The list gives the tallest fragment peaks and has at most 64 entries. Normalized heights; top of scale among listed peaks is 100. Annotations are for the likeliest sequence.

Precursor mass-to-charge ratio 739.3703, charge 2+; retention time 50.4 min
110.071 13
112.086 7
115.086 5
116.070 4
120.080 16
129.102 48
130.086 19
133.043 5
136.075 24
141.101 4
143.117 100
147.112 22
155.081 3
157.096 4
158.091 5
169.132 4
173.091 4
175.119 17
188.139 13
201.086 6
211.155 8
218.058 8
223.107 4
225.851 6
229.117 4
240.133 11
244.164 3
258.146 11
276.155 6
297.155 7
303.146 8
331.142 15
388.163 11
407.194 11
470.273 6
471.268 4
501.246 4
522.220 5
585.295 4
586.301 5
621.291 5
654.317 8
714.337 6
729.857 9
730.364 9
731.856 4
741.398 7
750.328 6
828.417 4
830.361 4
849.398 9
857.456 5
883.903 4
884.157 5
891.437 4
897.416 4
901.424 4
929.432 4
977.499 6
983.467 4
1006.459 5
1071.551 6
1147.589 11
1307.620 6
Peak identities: 147.112 -> y1, 276.155 -> y2, 407.194 -> y3, 522.220 -> y4, 621.291 -> y5, 750.328 -> y6, 849.398 -> y7, 977.499 -> y8, 1147.589 -> y10, 1307.620 -> y11, 654.317 -> y11^2+, 331.142 -> b2, 388.163 -> b3, 501.246 -> b4, 857.456 -> b7, 1071.551 -> b9, 129.102 -> y1-18, 130.086 -> y1-17, 258.146 -> y2-18, 143.117 -> a1, 303.146 -> a2, 730.364 -> parent-18^2+, 218.058 -> int. C(cam)G, 229.117 -> int. VE, 133.043 -> C(cam) immonium
Top candidate: (cam)-LC(cam)GLKVEVDMEK (highly likely, 90%)
Mods: carbamidomethylation on the N-terminus and carbamidomethylation on C2; Chemical formula: C62H108N16O21S2; Share of listed intensity explained: 58%; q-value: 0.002; Taxon: Homo sapiens; Precursor neutral mass: 1476.726 Da; Order not shown by the fragments: none

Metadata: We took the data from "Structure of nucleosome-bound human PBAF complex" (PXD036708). Taxon: Homo sapiens. The sample: strain: Expi293F; material: purified recombinant PBAF complex bound to acetylated nucleosome; treatment: DSS cross-linking with ADP-BeF3. Enzyme used for proteolysis: trypsin. Fragmentation by HCD; spectra measured on Q Exactive.